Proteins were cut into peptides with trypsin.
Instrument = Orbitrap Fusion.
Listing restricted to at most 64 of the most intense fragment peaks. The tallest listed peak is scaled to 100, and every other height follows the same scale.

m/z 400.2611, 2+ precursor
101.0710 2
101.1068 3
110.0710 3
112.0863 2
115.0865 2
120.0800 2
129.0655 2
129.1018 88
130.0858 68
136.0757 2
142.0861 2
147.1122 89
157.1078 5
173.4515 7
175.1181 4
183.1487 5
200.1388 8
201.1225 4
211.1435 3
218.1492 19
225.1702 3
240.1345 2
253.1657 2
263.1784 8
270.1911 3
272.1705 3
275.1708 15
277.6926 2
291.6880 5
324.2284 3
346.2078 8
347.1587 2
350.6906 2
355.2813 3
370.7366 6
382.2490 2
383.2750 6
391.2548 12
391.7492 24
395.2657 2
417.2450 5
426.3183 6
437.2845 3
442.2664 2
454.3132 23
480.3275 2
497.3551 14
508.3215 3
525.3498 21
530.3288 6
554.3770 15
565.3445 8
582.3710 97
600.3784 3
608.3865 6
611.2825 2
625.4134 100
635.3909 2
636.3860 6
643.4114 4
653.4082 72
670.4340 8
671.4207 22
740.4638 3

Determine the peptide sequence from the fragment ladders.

The precursor ion (m/z 400.2611, charge 2+) has a neutral mass of 798.508 Da.

With water plus a proton (19.018) as the starting point, the y ladder from the C-terminus reads:
y1 147.1122: +128.0944 = K
y2 218.1492: +71.0370 = A
y3 275.1708: +57.0216 = G
y4 346.2078: +71.0370 = A
y5 417.2450: +71.0372 = A
y6 530.3288: +113.0838 = L/I
y7 643.4114: +113.0826 = L/I
Gap between the last y ion and the whole peptide (MH+): 156.10 = R

b ladder, starting at 1.007 for a proton, read from the N-terminus:
b2 270.1911: +269.1838 = a gap consistent with L/I + R
b3 383.2750: +113.0839 = L/I
b4 454.3132: +71.0382 = A
b5 525.3498: +71.0366 = A
b6 582.3710: +57.0212 = G
b7 653.4082: +71.0372 = A
From the last b ion to the whole peptide (MH+, less water): 128.10 = K

The matched peptide is RLLAAGAK, calculated mass 798.508 Da. The steps do not tell L from I, so the letters chosen there are not shown by the ladders.

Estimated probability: 99%
Ion assignments: 147.1122 is y1+ | 218.1492 is y2+ | 275.1708 is y3+ | 346.2078 is y4+ | 417.2450 is y5+ | 530.3288 is y6+ | 643.4114 is y7+ | 270.1911 is b2+ | 383.2750 is b3+ | 454.3132 is b4+ | 525.3498 is b5+ | 263.1784 is b5++ | 582.3710 is b6+ | 291.6880 is b6++ | 653.4082 is b7+ | 129.1018 is y1-H2O+ | 130.0858 is y1-NH3+ | 200.1388 is y2-H2O+ | 201.1225 is y2-NH3+ | 253.1657 is b2-NH3+ | 437.2845 is b4-NH3+ | 508.3215 is b5-NH3+ | 565.3445 is b6-NH3+ | 635.3909 is b7-H2O+ | 636.3860 is b7-NH3+ | 355.2813 is a3+ | 426.3183 is a4+ | 497.3551 is a5+ | 554.3770 is a6+ | 625.4134 is a7+ | 391.2548 is precursor-H2O++ | 391.7492 is precursor-NH3++ | 101.0710 is internal-AG-CO | 129.0655 is internal-AG | 101.1068 is imm(K) | 112.0863 is imm(R-NH3)